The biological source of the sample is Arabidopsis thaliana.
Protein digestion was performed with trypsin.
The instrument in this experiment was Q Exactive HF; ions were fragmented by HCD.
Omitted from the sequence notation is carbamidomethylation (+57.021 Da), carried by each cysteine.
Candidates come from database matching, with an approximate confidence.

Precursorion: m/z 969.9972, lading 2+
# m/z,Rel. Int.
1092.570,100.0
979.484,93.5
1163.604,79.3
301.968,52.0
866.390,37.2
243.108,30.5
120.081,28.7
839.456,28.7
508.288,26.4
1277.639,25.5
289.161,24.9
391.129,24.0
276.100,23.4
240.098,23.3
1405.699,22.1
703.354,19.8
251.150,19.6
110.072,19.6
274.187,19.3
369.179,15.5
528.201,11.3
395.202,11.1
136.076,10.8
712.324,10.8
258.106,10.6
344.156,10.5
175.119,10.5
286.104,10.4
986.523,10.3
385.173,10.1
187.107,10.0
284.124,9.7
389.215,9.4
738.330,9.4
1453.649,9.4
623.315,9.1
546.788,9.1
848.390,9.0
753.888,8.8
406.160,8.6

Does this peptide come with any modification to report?
No, nothing to report.

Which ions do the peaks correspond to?
b10+: 1092.570
b9+: 979.484
b11+: 1163.604
b8+: 866.390
int NQ: 243.108
b5+: 508.288
b12+: 1277.639
b13+: 1405.699
b13++: 703.354
immonium H: 110.072
b4+: 395.202
int NQT: 344.156
int SV: 187.107
b7+: 738.330
b6+: 623.315
b10++: 546.788
b8-H2O+: 848.390
b14++: 753.888

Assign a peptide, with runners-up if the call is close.
HGSIIDDQILANQTDSVL
Conf.: high, 99%

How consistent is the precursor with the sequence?
theoretical_mz=969.9920; error=+5.4 ppm.

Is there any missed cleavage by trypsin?
No.

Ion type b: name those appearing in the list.
b4, b5, b6, b7, b8, b9, b10, b11, b12, b13 and b14.